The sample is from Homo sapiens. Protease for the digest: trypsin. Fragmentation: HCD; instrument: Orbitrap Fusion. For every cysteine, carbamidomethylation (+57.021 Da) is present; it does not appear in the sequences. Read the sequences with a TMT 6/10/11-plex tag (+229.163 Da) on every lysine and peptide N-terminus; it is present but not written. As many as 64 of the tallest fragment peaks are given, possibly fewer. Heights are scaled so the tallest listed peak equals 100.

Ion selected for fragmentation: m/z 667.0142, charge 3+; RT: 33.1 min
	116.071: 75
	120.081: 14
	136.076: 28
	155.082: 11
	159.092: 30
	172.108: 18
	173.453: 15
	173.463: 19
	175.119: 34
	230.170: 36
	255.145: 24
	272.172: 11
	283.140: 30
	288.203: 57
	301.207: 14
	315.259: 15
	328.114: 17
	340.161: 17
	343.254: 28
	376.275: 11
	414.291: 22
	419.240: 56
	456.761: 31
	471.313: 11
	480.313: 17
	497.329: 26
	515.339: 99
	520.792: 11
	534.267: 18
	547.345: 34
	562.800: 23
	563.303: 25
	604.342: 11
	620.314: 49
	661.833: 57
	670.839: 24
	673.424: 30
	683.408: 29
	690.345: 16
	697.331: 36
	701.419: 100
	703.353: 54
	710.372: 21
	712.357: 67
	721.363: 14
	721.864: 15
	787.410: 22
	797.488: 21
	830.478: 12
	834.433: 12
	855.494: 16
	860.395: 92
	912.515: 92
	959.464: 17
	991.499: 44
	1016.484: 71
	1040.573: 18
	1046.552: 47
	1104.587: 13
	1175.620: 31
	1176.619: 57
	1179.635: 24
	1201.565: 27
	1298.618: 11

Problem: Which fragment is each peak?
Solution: 175.119: y(1)+ | 272.172: y(2)+ | 419.240: y(3)+ | 534.267: y(4)+ | 697.331: y(5)+ | 860.395: y(6)+ | 959.464: y(7)+ | 1016.484: y(8)+ | 1201.565: y(10)+ | 1298.618: y(11)+ | 301.207: b(1)+ | 414.291: b(2)+ | 515.339: b(3)+ | 701.419: b(4)+ | 855.494: b(6)+ | 1040.573: b(8)+ | 255.145: y(2)-NH3+ | 340.161: y(5)-H2O++ | 497.329: b(3)-H2O+ | 683.408: b(4)-H2O+ | 673.424: a(4)+ | 283.140: internal-PGQ | 120.081: imm F | 136.076: imm Y | 159.092: imm W | 230.170: intact tag

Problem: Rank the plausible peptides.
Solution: ALTWPGQGVYYDFPR - secure